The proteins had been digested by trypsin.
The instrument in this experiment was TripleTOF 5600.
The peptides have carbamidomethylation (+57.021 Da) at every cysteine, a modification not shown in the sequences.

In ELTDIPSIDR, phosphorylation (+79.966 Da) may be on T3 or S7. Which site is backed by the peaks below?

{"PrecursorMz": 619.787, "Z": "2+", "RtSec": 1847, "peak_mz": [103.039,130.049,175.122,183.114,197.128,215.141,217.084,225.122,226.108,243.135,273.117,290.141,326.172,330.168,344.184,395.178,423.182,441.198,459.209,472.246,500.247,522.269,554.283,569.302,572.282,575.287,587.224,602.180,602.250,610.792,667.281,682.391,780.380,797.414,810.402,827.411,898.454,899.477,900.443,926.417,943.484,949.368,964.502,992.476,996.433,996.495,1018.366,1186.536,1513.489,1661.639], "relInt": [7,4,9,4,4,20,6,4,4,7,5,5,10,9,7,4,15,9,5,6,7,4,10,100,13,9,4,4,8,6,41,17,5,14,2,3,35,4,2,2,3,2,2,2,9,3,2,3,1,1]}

The site of modification is S7; the peptide is ELTDIPS[+79.9663]IDR. What is seen for b_3 at 344.184, b_5 at 572.282 and y_5 at 667.281 fits S7 and does not fit T3.

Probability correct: 99%
Peak annotations: y_1 (175.122), y_2 (290.141), y_5 (667.281), y_6 (780.380), y_8 (996.433), b_2 (243.135), b_3 (344.184), b_4 (459.209), b_5 (572.282), y_2-NH3 (273.117), y_4-H3PO4 (472.246), y_5-H3PO4 (569.302), y_6-H3PO4 (682.391), y_7-H3PO4 (797.414), y_8-H3PO4 (898.454), b_2-H2O (225.122), b_3-H2O (326.172), b_4-H2O (441.198), b_5-H2O (554.283), a_2 (215.141), precursor-H2O 2+ (610.792), int. TD (217.084), int. LTD (330.168)